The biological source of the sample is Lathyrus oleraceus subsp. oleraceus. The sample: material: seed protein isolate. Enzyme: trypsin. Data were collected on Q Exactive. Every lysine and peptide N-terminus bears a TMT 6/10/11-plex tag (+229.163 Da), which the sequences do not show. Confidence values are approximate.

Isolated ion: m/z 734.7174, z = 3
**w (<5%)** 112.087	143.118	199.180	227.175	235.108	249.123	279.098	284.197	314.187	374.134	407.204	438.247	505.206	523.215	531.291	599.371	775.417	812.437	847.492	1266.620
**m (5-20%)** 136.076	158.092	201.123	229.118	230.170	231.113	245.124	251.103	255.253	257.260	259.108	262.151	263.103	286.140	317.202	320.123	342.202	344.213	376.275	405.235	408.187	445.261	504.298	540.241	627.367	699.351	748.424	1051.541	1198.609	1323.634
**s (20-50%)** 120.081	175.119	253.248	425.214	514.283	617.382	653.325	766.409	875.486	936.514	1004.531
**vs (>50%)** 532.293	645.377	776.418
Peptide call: SQSLMVEFDGILLDYSR
Probability correct: 99%
Competing matches: nothing close
Mods: only the fixed ones; Elemental formula: C95[13C]4H157N22[15N]O31S; Calculated monoisotopic mass: 2201.1241 Da; Mass error: +2.8 ppm; Protein: Glucose-6-phosphate isomerase (KIW84_011990, A0A9D5BGD5); Order not fixed by the main ion series: none
Ions assigned:
- y1, 175.119
- y2, 262.151
- y3, 425.214
- y4, 540.241
- y5, 653.325
- y6, 766.409
- y8, 936.514
- y9, 1051.541
- y10, 1198.609
- b1, 317.202
- b2, 445.261
- b3, 532.293
- b4, 645.377
- b5, 776.418
- b6, 875.486
- b7, 1004.531
- b9, 1266.620
- b10, 1323.634
- y1-NH3, 158.092
- y2-NH3, 245.124
- y3-H2O, 407.204
- y3-NH3, 408.187
- y4-NH3, 523.215
- b3-H2O, 514.283
- b4-H2O, 627.367
- a3, 504.298
- a4, 617.382
- a5, 748.424
- a6, 847.492
- int. IL-CO, 199.180
- int. SL, 201.123
- int. IL, 227.175
- int. VE, 229.118
- int. FD-CO, 235.108
- int. YS, 251.103
- int. FD, 263.103
- int. DY, 279.098
- int. GIL, 284.197
- int. DGI, 286.140
- int. FDG, 320.123
- int. LLD, 342.202
- imm(R-NH3), 112.087
- imm(F), 120.081
- imm(Y), 136.076
- cleaved tag, 230.170